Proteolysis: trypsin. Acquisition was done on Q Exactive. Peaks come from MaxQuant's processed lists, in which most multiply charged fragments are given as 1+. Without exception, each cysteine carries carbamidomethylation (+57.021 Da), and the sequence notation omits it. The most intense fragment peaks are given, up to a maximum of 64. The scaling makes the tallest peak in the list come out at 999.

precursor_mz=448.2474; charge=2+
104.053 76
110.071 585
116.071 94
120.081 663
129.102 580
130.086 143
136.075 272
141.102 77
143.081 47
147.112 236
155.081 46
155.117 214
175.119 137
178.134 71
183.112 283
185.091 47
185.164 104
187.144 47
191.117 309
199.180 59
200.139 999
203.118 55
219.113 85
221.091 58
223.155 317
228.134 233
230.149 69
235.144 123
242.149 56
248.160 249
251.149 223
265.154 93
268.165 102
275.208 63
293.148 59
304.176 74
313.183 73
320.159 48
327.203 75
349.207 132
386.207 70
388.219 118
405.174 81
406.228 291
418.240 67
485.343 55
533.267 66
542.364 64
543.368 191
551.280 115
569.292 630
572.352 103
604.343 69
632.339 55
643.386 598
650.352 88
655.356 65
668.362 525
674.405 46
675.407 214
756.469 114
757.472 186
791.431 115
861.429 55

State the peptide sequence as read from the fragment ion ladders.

The neutral mass of the precursor (m/z 448.2474, 2+) is 894.480 Da.

The y series is read from the C-terminus and starts from water plus a proton (19.018):
y1 147.112: +128.094 = K
y2 248.160: +101.048 = T
y3 349.207: +101.047 = T
y4 406.228: +57.021 = G
y5 569.292: +163.064 = Y
y6 668.362: +99.070 = V
From the end of the y ladder to the whole peptide (MH+): 227.13 = a gap that could be A + R, or L/I + N, or Q + V

The b series goes from the N-terminus, and its starting value is a proton (1.007):
b2 228.134: +227.127 = a gap that could be A + R, or L/I + N, or Q + V
b3 327.203: +99.069 = V

Combined: [227.127 Da]VYGTTK. These steps give only the mass of each gap.

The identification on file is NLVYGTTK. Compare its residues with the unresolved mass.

- NL: calculated 227.127, observed 227.127
Its calculated mass is 894.481 Da, and the precursor gives 894.480.

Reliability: almost certain
Assigned peaks: 129.102 (y1-H2O) | 130.086 (y1-NH3) | 136.075 (imm. Y) | 147.112 (y1) | 200.139 (a2) | 228.134 (b2) | 230.149 (y2-H2O) | 248.160 (y2) | 320.159 (internal-VYG) | 327.203 (b3) | 349.207 (y3) | 388.219 (y4-H2O) | 406.228 (y4) | 551.280 (y5-H2O) | 569.292 (y5) | 650.352 (y6-H2O) | 668.362 (y6)